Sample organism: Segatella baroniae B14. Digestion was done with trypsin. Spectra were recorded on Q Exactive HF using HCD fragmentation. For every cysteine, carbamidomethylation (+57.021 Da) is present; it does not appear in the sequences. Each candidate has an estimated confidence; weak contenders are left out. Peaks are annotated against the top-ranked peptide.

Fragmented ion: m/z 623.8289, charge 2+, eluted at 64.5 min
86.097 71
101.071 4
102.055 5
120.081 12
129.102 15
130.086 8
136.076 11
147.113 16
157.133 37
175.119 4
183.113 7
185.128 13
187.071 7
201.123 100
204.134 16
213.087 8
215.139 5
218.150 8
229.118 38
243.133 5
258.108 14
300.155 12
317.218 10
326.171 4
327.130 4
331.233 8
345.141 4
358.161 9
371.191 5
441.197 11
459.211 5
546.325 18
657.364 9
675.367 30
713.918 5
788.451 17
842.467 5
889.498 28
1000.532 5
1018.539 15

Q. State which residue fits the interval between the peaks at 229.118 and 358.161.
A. The step is 129.043; glutamate (E) has residue mass 129.043 and matches it.

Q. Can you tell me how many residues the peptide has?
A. 11 residues long.

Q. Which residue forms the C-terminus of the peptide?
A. Lysine (K).

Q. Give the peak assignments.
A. 147.11 (y1 +K) | 218.15 (y2 +A) | 331.23 (y3 +L) | 546.33 (y5 +SQ) | 675.37 (y6 +E) | 788.45 (y7 +I) | 889.50 (y8 +T) | 1018.54 (y9 +E) | 229.12 (b2 +DL) | 358.16 (b3 +E) | 459.21 (b4 +T) | 129.10 (y1-H2O) | 130.09 (y1-NH3) | 1000.53 (y9-H2O) | 441.20 (b4-H2O) | 201.12 (a2) | 157.13 (internal LA-CO) | 185.13 (internal LA) | 215.14 (internal TI) | 243.13 (internal LE) | 327.13 (internal ESQ-H2O) | 345.14 (internal ESQ) | 86.10 (immonium L/I) | 101.07 (immonium Q) | 102.06 (immonium E)

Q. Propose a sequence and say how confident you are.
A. DLETIESQLAK
Estimated probability: 99%

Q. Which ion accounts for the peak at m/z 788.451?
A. Identity of m/z 788.451: y7 - the last 7 residues (IESQLAK), charge 1+.

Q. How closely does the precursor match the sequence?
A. The error is -1.6 ppm, given a calculated m/z of 623.8299.

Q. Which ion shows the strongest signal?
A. m/z 201.123 is labelled a2, which refers to the first 2 residues (DL), charge 1+, minus CO.

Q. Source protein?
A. Ribosome-binding ATPase YchF (ychF, D8DXN6), residues 137 to 147.